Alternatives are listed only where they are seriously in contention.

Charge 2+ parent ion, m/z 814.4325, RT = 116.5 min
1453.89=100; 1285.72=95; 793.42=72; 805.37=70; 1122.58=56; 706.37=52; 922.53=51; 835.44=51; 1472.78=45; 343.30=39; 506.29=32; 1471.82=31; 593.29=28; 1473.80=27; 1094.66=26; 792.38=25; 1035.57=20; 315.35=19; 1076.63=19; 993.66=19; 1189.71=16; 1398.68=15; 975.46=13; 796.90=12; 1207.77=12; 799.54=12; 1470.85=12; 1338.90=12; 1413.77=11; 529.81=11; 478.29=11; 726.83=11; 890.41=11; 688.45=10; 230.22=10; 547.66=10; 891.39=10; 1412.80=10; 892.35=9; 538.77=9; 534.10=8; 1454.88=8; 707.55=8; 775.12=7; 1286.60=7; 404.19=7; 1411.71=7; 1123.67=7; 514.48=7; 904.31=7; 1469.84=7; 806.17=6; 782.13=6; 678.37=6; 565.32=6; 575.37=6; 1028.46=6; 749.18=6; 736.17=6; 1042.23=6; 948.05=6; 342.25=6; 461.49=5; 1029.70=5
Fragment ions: 534.10 [y4] | 793.42 [y7 +SAT] | 1035.57 [y9 +LE] | 1122.58 [y10 +S] | 1285.72 [y11 +Y] | 343.30 [b1 +(tmt)-L] | 506.29 [b2 +Y] | 593.29 [b3 +S] | 835.44 [b5 +LE] | 993.66 [b7 +SA] | 1094.66 [b8 +T] | 1207.77 [b9 +L] | 1338.90 [b10 +M] | 1453.89 [b11 +D] | 404.19 [y3-NH3] | 575.37 [b3-H2O] | 688.45 [b4-H2O] | 975.46 [b7-H2O] | 1076.63 [b8-H2O] | 1189.71 [b9-H2O] | 315.35 [a1] | 478.29 [a2] | 565.32 [a3] | 678.37 [a4] | 706.37 [y6 or b4] | 922.53 [y8 or b6] | 805.37 [precursor-H2O^2+] | 1123.67 [y10 M+1] | 1286.60 [y11 M+1] | 1454.88 [b11 M+1]
Possible sequences:
1) (tmt)-LYSLESATLMDR, probability 0.99
Elemental formula: C68[13C]4H119N16[15N]O23S; Calculated mass: 1626.8490 Da; Precursor error: +0.9 ppm; Share of listed intensity explained: 70%; Cleavages seen: 9 of 11; Taxon: Paratrimastix pyriformis; Order not fixed by the main ion series: L4-E5, S6-A7

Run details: Species sampled: Paratrimastix pyriformis. Recorded for this sample: material: cells; tmt channels: differential centrifugation subcellular fractions (LOPIT). Protein digestion was performed with trypsin. The measurements used Orbitrap Fusion as the mass spectrometer and CID for fragmentation. MS2 resolution: low (0.5 m/z tolerance).